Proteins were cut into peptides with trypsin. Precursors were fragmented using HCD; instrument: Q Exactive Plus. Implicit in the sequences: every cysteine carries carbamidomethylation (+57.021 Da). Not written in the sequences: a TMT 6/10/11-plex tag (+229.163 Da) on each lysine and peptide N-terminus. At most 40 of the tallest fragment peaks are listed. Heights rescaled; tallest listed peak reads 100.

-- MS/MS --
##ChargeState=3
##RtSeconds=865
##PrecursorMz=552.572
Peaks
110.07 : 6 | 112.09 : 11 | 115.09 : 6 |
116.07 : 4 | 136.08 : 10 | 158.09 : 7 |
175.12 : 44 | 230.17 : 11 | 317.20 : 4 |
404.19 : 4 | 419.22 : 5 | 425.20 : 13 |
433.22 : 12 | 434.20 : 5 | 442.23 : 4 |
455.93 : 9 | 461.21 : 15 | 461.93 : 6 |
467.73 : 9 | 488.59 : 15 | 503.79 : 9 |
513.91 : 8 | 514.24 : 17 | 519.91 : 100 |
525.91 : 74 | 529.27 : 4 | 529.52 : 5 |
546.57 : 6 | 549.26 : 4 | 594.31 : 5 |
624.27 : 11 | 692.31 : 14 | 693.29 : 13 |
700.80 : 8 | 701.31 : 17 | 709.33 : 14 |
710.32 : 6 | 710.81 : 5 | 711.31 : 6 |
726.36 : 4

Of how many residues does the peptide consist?
13 residues long.

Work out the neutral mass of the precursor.
From (m/z − 1.00728) × 3 we get 1654.694 Da.

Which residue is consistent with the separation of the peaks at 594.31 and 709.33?
The two peaks differ by 115.02; this matches aspartate (D), residue mass 115.03.

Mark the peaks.
y1 +R = 175.12, y4 +GGD = 404.19, y5 +G = 461.21, y6 +Y = 624.27, b1 +S = 317.20, b4 +YGG = 594.31, b5 +D = 709.33, b6(2+) +R = 433.22, y1-17 = 158.09, y7-98 = 693.29, y8-98(2+) = 425.20, b7-98(2+) = 467.73, b8-98(2+) = 549.26, b12-98(2+) = 692.31, precursor-98(3+) = 519.91, precursor-18(3+) = 546.57, imm(R-17) = 112.09, imm(Y) = 136.08, tag ion = 230.17

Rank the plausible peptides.
SYGGDRS[Phospho]YGGGDR (99%)

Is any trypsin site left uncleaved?
Yes, 1; the enzyme did not cut after R6.

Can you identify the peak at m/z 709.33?
That's b5 at m/z 709.33, in other words the first 5 residues (SYGGD), charge 1+.